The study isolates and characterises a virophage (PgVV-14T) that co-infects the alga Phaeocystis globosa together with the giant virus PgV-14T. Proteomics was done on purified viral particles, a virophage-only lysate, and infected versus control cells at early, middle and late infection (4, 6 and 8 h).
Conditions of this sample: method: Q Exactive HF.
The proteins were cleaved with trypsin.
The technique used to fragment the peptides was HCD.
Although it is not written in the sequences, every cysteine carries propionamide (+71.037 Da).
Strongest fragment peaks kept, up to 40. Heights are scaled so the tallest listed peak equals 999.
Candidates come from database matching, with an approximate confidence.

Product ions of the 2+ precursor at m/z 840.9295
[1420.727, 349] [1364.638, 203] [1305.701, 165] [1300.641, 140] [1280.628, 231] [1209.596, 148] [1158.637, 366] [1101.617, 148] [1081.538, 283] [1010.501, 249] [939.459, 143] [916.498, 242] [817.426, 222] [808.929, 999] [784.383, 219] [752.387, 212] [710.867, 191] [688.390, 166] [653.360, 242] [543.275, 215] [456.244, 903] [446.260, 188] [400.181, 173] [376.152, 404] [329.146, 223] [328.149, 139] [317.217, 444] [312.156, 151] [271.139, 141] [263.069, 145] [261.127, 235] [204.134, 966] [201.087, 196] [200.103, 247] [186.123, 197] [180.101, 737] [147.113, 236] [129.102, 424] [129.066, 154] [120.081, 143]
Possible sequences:
1. IM[Oxidation]DFGGKVELEEIGK - 0.99
Elemental formula: C74H121N17O25S | Monoisotopic mass: 1679.8440 Da | Share of listed intensity explained: 64% | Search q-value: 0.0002
Explained peaks: 120.081 is immonium F, 129.102 is y1-H2O, 147.113 is y1, 186.123 is y2-H2O, 204.134 is y2, 261.127 is b2, 263.069 is int M[Oxidation]D, 312.156 is b3-CH4SO, 317.217 is y3, 376.152 is b3, 446.260 is y4, 653.360 is y12^2+, 688.390 is y6, 710.867 is y13^2+, 752.387 is y14-CH4SO^2+, 784.383 is y14^2+, 808.929 is precursor-CH4SO^2+, 817.426 is y7, 916.498 is y8, 1101.617 is y10, 1158.637 is y11, 1300.641 is b12-CH4SO, 1305.701 is y12, 1364.638 is b12, 1420.727 is y13